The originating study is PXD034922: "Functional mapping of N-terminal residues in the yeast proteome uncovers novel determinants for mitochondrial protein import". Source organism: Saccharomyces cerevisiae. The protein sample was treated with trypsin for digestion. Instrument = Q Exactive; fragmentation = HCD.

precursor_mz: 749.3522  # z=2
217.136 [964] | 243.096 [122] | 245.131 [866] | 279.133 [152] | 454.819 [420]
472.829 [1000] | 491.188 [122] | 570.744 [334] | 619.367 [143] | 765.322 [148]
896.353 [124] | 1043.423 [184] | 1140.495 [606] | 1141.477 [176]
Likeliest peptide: MLLPFMDESSAEK, 90%
Calculated mass: 1496.6891 Da | Share of listed intensity explained: 60% | Bonds covered: 5 of 12 | Organism: Saccharomyces cerevisiae | Stretches of unproven order: M1-L2, D7-K13
Labelled peaks:
- 765.32: y(7)+
- 896.35: y(8)+ +M
- 1043.42: y(9)+ +F
- 1140.50: y(10)+ +P
- 570.74: y(10)++
- 245.13: b(2)+ +ML
- 217.14: a(2)+